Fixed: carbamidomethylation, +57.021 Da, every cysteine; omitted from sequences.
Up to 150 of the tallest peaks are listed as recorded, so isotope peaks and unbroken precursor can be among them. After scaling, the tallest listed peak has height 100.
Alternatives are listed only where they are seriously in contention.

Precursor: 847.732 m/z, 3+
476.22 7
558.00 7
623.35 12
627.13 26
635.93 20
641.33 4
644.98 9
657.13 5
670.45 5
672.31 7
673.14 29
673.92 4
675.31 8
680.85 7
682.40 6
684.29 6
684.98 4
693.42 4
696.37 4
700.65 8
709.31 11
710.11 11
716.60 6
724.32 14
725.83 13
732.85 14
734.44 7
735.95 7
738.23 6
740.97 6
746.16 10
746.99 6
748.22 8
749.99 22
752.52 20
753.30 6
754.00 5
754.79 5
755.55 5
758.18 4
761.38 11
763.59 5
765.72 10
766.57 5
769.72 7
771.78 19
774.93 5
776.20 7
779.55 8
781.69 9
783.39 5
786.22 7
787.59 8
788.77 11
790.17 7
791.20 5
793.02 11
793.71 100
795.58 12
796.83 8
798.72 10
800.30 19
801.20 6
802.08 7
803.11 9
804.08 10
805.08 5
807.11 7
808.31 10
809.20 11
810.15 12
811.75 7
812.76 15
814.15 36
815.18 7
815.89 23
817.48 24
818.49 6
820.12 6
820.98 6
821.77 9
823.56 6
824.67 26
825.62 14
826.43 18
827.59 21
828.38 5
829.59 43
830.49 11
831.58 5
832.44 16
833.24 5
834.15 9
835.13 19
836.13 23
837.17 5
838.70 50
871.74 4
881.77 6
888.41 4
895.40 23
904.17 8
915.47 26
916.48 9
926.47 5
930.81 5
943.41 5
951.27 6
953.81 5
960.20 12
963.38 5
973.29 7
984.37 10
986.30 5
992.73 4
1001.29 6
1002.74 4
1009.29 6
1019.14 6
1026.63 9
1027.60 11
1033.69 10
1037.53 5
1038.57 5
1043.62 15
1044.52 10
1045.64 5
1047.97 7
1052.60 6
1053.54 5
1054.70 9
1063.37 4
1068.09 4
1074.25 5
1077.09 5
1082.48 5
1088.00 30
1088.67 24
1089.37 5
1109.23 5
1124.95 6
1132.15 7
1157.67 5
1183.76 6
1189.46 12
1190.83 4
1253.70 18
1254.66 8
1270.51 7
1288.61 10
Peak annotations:
ion	m/z
y5	623.35
y6	752.52
y7	915.47
y8	1043.62
y10	1253.70
b5	682.40
b7	926.47
b8	1027.60
b11	1288.61
b11^2	644.98
b13^2	749.99
b14^2	814.15
b15^2	895.40
b16^2	960.20
b17^2	1033.69
y7 M+1	916.48
y8 M+1	1044.52
y10 M+1	1254.66
Hits:
#1 LDCRHEN[+0.9840]TSSSPIQYEFSLTR	80%
#2 LDCR[+0.9840]HENTSSSPIQYEFSLTR	5%
Same sequence; the site is what is uncertain.

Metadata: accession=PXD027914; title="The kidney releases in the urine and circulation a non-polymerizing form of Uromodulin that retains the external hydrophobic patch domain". The analysed material came from Homo sapiens. Recorded for this sample: method: Orbitrap Fusion Lumos, trypsin digest, CID. Cleaved with trypsin. The spectra were recorded with CID fragmentation. Expect fragment mass errors of up to 0.5 m/z.